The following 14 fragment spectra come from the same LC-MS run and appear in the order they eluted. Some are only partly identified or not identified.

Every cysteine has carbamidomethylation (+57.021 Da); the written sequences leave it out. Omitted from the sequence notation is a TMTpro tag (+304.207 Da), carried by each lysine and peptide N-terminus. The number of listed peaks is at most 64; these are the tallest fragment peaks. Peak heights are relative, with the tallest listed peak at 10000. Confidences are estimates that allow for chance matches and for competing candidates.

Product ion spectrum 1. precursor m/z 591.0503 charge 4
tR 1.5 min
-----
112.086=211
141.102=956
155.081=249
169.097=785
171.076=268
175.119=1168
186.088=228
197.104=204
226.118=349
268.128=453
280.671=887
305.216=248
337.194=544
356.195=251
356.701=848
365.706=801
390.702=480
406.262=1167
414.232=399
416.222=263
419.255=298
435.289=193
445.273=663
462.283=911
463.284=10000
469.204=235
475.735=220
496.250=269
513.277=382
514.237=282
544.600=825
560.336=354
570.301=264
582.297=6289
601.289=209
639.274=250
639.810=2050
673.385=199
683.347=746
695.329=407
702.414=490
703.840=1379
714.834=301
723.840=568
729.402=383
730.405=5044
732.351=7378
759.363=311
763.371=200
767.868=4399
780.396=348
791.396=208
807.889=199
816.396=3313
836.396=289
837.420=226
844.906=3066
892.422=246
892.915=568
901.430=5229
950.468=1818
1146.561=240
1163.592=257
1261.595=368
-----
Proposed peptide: no peptide assigned

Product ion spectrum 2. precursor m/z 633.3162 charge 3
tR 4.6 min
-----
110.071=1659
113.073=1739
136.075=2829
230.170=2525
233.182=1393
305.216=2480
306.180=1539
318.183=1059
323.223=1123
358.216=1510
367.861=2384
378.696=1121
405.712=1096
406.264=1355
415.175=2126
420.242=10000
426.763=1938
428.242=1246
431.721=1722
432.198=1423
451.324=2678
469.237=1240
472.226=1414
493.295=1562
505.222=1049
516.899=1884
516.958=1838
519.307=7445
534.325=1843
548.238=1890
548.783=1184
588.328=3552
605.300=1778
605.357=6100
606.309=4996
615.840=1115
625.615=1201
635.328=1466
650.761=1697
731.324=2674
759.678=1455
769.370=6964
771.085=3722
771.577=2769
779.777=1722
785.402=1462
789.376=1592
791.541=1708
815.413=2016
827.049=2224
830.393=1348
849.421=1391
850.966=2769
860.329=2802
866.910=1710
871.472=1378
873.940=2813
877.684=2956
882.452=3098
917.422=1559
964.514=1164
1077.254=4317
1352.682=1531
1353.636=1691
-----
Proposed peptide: EGDYIVSVNGQPCR (probable)
Labelled peaks:
432.198: y3
731.324: y6
830.393: y7
917.422: y8
606.309: b3
769.370: b4
882.452: b5
415.175: y3-NH3
406.264: a1
136.075: imm(Y)
305.216: whole tag

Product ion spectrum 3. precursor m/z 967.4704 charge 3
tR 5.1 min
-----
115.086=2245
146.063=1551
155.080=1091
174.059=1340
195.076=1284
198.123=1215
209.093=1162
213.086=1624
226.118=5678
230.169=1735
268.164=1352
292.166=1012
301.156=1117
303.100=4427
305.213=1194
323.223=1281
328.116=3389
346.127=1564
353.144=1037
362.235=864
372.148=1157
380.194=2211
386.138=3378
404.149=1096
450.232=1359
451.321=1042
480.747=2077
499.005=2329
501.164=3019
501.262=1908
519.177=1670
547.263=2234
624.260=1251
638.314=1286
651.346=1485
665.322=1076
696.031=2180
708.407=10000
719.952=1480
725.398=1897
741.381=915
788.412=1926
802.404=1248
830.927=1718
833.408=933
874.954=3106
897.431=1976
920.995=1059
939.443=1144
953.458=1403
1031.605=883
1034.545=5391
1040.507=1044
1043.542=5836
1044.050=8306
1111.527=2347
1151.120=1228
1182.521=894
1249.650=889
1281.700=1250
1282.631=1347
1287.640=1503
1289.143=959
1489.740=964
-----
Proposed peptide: unidentified

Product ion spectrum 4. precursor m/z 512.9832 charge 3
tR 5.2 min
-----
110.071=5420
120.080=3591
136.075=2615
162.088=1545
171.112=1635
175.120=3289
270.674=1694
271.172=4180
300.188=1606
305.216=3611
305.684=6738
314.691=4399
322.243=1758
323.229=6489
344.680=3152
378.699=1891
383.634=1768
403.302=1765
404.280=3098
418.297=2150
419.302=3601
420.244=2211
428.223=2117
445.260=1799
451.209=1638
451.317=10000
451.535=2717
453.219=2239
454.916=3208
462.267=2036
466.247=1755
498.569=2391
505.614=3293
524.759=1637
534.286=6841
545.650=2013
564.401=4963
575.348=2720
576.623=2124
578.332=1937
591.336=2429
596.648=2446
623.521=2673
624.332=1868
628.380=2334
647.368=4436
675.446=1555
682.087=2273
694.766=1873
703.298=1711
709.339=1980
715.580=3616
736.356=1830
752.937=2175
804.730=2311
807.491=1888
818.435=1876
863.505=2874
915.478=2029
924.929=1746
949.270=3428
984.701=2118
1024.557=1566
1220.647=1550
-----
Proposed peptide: none found

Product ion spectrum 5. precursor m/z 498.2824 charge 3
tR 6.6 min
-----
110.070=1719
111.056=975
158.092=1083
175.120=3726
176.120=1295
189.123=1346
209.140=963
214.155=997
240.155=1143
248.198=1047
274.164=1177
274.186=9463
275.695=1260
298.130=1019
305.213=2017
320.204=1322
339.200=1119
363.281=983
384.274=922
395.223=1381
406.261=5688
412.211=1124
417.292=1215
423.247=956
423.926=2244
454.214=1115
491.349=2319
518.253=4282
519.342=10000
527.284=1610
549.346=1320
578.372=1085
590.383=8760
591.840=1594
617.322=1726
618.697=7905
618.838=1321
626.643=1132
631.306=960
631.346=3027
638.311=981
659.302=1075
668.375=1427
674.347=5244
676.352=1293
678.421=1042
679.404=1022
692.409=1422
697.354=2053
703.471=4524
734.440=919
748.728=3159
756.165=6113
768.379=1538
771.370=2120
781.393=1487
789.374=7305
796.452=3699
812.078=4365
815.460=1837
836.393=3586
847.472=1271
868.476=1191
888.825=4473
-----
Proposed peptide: none found

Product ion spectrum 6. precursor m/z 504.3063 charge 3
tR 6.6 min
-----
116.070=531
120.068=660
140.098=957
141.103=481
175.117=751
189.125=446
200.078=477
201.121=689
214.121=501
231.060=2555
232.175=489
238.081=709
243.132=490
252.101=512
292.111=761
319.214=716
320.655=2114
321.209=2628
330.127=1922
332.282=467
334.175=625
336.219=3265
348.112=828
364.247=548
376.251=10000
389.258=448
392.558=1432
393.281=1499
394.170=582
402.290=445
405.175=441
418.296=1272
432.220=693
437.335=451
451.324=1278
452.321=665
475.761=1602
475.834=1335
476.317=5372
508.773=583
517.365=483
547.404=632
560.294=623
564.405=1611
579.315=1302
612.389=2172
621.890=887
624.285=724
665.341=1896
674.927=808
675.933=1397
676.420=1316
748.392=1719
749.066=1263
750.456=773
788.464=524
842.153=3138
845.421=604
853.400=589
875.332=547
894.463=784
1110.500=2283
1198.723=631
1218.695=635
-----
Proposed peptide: no reliable match

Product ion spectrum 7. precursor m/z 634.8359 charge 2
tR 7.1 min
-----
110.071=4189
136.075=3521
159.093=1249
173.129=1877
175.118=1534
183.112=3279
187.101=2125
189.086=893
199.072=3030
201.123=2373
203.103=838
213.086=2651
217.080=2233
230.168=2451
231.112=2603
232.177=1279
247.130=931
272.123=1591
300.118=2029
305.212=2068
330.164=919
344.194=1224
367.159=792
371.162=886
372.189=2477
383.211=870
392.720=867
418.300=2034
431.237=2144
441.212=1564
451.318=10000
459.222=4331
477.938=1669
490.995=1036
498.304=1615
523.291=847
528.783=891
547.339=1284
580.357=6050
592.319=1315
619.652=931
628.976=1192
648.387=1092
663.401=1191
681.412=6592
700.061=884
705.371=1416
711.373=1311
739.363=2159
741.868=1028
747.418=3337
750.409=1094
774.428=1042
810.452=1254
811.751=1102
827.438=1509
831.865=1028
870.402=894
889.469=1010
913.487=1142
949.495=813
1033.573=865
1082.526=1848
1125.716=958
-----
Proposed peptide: no reliable match

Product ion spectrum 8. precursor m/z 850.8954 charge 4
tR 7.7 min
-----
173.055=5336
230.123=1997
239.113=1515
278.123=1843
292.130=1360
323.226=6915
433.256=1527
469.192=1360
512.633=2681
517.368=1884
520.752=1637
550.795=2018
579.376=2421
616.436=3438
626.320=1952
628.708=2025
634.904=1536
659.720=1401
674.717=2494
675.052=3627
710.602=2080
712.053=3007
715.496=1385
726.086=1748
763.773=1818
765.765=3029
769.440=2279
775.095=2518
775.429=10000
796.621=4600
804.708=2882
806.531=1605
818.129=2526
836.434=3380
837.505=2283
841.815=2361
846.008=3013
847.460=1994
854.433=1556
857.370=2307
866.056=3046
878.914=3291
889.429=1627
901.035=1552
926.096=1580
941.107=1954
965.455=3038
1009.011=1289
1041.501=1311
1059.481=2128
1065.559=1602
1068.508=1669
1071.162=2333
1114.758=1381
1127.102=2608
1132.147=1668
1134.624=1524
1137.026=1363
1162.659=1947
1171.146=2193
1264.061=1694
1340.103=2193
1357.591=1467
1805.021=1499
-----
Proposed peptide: no reliable match

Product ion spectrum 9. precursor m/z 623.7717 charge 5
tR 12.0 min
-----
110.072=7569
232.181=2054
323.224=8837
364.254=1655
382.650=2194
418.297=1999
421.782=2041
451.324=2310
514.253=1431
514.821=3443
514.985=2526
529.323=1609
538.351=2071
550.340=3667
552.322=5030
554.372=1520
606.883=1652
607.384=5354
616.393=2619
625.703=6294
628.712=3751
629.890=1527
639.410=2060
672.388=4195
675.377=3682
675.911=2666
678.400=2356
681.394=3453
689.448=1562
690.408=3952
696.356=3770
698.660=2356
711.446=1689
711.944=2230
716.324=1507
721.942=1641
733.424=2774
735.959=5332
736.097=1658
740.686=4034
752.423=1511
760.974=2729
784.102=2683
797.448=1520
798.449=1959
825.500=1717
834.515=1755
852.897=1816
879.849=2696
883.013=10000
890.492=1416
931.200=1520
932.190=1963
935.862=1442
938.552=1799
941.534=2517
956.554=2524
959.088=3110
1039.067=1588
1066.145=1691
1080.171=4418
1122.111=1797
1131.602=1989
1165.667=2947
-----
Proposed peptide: not identified

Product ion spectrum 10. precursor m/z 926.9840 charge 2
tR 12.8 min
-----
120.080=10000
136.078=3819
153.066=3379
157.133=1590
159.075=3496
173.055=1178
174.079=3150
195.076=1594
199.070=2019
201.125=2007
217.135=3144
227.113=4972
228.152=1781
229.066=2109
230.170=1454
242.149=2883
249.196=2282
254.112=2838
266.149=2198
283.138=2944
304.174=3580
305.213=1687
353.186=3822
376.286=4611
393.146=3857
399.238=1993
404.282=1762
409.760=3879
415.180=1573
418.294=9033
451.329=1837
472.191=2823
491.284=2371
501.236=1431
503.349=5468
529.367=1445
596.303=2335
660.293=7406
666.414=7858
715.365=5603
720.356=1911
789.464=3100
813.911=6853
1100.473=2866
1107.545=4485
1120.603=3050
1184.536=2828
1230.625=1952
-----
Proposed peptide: unassigned

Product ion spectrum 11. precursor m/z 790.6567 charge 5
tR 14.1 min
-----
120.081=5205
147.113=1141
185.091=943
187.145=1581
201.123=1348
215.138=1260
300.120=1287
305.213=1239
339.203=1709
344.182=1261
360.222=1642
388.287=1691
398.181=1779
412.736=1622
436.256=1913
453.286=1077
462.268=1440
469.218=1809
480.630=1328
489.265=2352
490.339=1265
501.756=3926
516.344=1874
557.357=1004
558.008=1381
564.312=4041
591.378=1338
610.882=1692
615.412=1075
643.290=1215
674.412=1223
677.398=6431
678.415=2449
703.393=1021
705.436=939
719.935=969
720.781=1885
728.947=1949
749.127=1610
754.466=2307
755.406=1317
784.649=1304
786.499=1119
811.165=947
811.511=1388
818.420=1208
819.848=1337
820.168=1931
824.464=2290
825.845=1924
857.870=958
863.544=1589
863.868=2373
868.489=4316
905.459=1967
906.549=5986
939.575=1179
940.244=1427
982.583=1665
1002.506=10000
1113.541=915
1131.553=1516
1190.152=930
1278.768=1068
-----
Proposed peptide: unassigned

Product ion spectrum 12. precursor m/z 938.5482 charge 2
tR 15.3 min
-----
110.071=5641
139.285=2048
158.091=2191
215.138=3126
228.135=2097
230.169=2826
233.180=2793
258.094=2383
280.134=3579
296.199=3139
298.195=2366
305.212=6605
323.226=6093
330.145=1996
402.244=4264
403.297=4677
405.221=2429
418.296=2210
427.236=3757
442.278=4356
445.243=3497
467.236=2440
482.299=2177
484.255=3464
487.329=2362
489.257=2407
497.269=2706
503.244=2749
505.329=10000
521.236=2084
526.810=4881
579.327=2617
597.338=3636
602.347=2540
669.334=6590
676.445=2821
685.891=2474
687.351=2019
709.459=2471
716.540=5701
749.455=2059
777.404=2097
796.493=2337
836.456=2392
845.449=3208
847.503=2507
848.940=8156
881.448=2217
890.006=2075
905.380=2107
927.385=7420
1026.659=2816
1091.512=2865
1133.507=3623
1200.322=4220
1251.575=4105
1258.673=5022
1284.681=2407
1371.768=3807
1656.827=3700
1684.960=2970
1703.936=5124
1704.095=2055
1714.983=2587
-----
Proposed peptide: unassigned

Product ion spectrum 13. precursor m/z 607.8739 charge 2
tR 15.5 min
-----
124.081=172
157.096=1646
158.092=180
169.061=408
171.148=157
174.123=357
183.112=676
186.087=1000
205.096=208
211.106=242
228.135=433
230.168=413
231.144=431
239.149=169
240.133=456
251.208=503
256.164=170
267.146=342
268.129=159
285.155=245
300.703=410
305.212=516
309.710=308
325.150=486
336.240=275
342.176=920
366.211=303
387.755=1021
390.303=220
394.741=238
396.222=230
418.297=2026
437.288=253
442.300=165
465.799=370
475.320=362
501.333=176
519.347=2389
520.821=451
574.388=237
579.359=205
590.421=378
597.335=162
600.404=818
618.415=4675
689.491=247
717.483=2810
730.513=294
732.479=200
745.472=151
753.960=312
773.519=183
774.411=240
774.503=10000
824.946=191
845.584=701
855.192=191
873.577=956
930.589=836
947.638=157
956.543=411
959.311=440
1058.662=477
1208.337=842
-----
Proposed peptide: unassigned

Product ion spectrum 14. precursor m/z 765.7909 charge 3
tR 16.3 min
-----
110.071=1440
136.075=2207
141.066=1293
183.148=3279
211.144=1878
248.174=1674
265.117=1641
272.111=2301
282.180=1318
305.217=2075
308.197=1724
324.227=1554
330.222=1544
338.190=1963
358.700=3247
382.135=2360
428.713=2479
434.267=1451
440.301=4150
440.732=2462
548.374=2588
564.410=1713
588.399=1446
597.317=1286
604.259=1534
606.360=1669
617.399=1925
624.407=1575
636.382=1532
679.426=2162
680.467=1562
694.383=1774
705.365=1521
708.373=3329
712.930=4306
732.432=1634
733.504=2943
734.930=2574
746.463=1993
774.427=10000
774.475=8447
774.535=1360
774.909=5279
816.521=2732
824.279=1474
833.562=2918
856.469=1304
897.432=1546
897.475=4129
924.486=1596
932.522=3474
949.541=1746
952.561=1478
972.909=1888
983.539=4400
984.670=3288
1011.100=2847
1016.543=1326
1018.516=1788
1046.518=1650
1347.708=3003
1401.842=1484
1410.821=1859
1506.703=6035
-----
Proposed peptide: FMDASALTGIPLPLIK (unlikely) or SRLYGAAYEKPK (unlikely)
Labelled peaks, taking the likeliest candidate:
564.410: y2
774.535: y4
984.670: y6
305.217: whole tag

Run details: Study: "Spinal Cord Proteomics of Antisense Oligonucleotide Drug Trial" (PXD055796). The sample was obtained from Homo sapiens. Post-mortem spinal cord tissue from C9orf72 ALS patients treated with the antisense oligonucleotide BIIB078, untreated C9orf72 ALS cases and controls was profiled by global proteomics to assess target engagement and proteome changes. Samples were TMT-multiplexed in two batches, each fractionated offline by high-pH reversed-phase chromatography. Proteolysis was carried out with trypsin. The instrument was Orbitrap Astral, and the fragmentation method was HCD.